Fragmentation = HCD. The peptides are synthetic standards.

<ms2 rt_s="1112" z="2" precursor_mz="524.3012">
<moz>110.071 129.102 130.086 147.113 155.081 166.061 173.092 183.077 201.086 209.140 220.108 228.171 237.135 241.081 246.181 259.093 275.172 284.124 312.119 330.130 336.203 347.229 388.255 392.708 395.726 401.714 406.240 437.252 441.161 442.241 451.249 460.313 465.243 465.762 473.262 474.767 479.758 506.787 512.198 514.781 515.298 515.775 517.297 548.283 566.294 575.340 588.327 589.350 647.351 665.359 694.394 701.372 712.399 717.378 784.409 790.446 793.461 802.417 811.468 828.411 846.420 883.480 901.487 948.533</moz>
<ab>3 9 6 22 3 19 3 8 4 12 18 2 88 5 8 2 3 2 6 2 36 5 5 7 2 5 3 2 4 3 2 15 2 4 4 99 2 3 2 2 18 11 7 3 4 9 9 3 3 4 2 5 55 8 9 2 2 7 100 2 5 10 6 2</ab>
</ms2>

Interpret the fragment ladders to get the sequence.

The neutral mass is 1046.588 Da for the 2+ precursor at m/z 524.3012.

y ions: C-terminus first, starting mass water plus a proton (19.018):
y1 147.113: +128.095 = K
y2 246.181: +99.068 = V
y3 347.229: +101.048 = T
y4 460.313: +113.084 = L/I
y5 575.340: +115.027 = D
y6 712.399: +137.059 = H
y7 811.468: +99.069 = V
y8 948.533: +137.065 = H
Whole peptide (MH+) minus the last y ion: 99.06 = V

b series, read from the N-terminus, starting from a proton (1.007):
b2 237.135: +236.128 = a mass that would fit H + V
b3 336.203: +99.068 = V
b4 473.262: +137.059 = H
b6 701.372: +228.110 = a mass that would fit D + L/I, or E + V, or M + P
b7 802.417: +101.045 = T
b8 901.487: +99.070 = V
Step from the last b ion to MH+ less water: 128.10 = K

The match is the peptide VHVHDLTVK. Its calculated mass is 1046.587 Da. Caveat: nothing in these steps tells L from I.

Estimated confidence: 99%
Annotated peaks: 147.11 -> y1; 246.18 -> y2; 347.23 -> y3; 460.31 -> y4; 575.34 -> y5; 712.40 -> y6; 811.47 -> y7; 406.24 -> y7^2; 948.53 -> y8; 474.77 -> y8^2; 237.14 -> b2; 336.20 -> b3; 473.26 -> b4; 701.37 -> b6; 802.42 -> b7; 401.71 -> b7^2; 901.49 -> b8; 451.25 -> b8^2; 129.10 -> y1-H2O; 130.09 -> y1-NH3; 228.17 -> y2-H2O; 694.39 -> y6-H2O; 793.46 -> y7-H2O; 465.76 -> y8-H2O^2; 784.41 -> b7-H2O; 392.71 -> b7-H2O^2; 883.48 -> b8-H2O; 442.24 -> b8-H2O^2; 209.14 -> a2; 515.30 -> p-H2O^2; 465.24 -> internal VHDL; 110.07 -> imm H